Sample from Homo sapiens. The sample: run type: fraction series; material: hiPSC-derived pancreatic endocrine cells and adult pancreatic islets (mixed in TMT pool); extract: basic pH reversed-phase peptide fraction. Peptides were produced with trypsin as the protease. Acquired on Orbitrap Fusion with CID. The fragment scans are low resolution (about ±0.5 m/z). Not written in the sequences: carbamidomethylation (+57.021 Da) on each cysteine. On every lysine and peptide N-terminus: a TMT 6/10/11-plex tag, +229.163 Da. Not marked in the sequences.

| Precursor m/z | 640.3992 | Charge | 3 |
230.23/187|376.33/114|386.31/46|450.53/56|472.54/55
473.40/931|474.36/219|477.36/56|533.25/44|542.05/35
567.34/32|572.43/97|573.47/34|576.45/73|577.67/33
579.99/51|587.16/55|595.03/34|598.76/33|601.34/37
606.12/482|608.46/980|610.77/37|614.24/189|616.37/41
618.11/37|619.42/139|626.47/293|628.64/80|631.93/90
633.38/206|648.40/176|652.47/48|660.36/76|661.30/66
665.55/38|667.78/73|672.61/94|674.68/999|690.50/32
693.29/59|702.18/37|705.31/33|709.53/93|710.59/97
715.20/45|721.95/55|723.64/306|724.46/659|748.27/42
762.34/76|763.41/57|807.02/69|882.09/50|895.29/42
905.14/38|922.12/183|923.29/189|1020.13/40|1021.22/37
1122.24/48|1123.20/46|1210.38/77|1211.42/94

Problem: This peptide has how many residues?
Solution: Number of residues: 13.

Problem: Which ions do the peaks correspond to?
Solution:
376.33 → y1 +K
473.40 → y2 +P
572.43 → y3 +V
709.53 → y4 +H
576.45 → y8^2
606.12 → b9^2
674.68 → b10^2 +H
723.64 → b11^2 +V
474.36 → y2 iso1
573.47 → y3 iso1

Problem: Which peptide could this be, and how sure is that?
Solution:
1) IRPTAVTLEHVPK - 0.95

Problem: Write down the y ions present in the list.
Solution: y1, y2, y3, y4 and y8.